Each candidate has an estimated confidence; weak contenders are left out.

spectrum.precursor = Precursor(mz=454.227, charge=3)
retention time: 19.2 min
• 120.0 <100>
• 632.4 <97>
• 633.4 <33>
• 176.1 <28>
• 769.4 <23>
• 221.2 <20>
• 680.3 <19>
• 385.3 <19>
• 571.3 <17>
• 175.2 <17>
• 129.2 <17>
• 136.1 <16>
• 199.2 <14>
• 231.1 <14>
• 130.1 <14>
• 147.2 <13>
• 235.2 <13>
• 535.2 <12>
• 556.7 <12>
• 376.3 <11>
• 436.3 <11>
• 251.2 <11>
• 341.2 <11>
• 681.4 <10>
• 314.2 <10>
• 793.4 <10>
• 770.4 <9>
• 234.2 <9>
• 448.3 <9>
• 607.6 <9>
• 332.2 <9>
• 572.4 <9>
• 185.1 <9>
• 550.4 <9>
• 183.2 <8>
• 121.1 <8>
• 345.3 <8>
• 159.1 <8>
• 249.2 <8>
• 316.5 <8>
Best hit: FTTEIHPSCVAR
Posterior probability: 99%
PTMs: none
Chemical formula: C59H93N17O18S
Cleavages seen: 8 of 11
Source protein: Ephrin type-A receptor 2 (Epha2, Q03145)
Location: 605-616
Neutral mass: 1359.659 Da
Order not fixed by the main ion series: T3-I5, V10-A11
Peak labels:
imm. F	120.0
y6	632.4
y6 M+1	633.4
y7	769.4
a2	221.2
y7++	385.3
y1	175.2
b2-H2O	231.1
y5	535.2
y10++	556.7
y7 M+1	770.4
y4	448.3
y11++	607.6
y3	345.3
b2	249.2
y6++	316.5

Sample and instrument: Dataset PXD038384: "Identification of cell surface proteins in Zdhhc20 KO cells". The biological source of the sample is Mus musculus. Conditions of this sample: material: pancreatic cancer cells; genotype: wild type (parental); extract: cell surface biotinylation enrichment. Protease used: trypsin. Spectra from Orbitrap Fusion Lumos, fragmentation method HCD. Fragment m/z values are accurate only to about 0.5.